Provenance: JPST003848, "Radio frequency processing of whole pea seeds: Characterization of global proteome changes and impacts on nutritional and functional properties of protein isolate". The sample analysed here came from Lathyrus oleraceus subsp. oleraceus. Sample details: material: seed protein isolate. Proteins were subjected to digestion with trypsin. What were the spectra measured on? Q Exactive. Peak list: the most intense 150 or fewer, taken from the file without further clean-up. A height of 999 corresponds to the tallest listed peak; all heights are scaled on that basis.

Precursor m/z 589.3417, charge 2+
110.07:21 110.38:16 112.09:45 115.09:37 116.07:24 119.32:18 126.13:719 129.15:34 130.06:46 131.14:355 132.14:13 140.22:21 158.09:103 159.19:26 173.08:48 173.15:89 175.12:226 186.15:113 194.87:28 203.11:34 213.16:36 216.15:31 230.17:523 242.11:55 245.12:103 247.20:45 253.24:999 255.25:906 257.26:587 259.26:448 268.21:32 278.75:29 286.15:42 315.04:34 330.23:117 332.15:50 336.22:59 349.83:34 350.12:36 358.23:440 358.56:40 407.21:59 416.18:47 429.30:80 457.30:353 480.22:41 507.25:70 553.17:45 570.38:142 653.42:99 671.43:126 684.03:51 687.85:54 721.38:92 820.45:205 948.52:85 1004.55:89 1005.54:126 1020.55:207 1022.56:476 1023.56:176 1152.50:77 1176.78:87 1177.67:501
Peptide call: (+229.16)-QVITASSSR
Reliability: 99%
Other possibilities: n/a
Calculated mass: 1176.6665 Da
Error: +2.0 ppm
Share of listed intensity explained: 44%
Bond coverage: 5 of 8
Neutral mass: 1176.669 Da
Order not fixed by the main ion series: A5-S8
Peak labels:
112.09 → imm(R-NH3)
126.13 → tag reporter
129.15 → tag reporter
131.14 → tag reporter
132.14 → tag reporter isotope
158.09 → y1-NH3
175.12 → y1
230.17 → cleaved tag
245.12 → y2-NH3
330.23 → a1
332.15 → y3-NH3
358.23 → b1
429.30 → a2
457.30 → b2
507.25 → y5
570.38 → b3
653.42 → b4-H2O
671.43 → b4
721.38 → y7
820.45 → y8
1177.67 → precursor